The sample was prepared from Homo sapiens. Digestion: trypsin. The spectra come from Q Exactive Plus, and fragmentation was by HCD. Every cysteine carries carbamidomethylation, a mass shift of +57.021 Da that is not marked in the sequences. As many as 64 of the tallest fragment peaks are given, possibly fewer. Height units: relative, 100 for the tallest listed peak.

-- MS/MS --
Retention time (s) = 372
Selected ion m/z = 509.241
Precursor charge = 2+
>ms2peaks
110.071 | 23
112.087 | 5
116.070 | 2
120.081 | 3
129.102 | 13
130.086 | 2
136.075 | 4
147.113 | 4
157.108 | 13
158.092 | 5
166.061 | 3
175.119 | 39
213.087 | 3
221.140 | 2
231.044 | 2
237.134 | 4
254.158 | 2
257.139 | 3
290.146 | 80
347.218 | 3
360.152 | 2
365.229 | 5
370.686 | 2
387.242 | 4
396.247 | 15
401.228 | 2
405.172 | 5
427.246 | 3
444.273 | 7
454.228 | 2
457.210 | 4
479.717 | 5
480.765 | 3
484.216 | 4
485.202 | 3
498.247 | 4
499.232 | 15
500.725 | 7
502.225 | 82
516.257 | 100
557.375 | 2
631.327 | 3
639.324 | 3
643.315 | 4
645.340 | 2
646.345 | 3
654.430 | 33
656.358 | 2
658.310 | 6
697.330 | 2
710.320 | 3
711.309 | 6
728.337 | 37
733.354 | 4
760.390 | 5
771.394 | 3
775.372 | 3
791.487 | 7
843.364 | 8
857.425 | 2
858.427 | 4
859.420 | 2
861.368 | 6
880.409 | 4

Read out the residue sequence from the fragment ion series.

The precursor, m/z 509.241 with charge state 2+, has neutral mass 1016.467 Da.

Starting from water plus a proton (19.018), the y series reads from the C-terminus:
y1 175.119: +156.101 = R
y2 290.146: +115.027 = D
y3 405.172: +115.026 = maybe D
y4 502.225: +97.053 = P
y(n) 861.368: +359.143 = an open gap
Spacing between the final y ion and MH+: 156.11 = R

With a proton (1.007) as the starting point, the b ladder from the N-terminus reads:
b2 254.158: +253.151 = a gap (could be P + R, in either order)
b3 401.228: +147.070 = F
b4 516.257: +115.029 = D
b6 728.337: +212.080 = a gap (could be D + P, in either order)
b7 843.364: +115.027 = D
Delta (MH+ - H2O - last b): 156.10 = R

b 254.158 plus y 861.368 differs from the neutral mass plus two protons by 97.04 = P

These singly charged ions give only part of the sequence: RPFDP[115.026]DR.

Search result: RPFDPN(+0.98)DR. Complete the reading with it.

Gap 115.026 -> N(+0.98) (115.027)
The whole peptide comes to 1016.468 Da, against 1016.467 measured.

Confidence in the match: 0.99
What each peak is: y1 at 175.119 | y2 at 290.146 | y3 at 405.172 | y4 at 502.225 | y7 at 861.368 | b2 at 254.158 | b3 at 401.228 | b4 at 516.257 | b6 at 728.337 | b7 at 843.364 | y1-H2O at 157.108 | y1-NH3 at 158.092 | y4-H2O at 484.216 | y4-NH3 at 485.202 | b2-NH3 at 237.134 | b4-H2O at 498.247 | b4-NH3 at 499.232 | b6-H2O at 710.320 | b6-NH3 at 711.309 | precursor-NH3(2+) at 500.725 | int(DP) at 213.087 | int(PFD) at 360.152 | int(PFDP) at 457.210 | R-NH3 immonium at 112.087 | F immonium at 120.081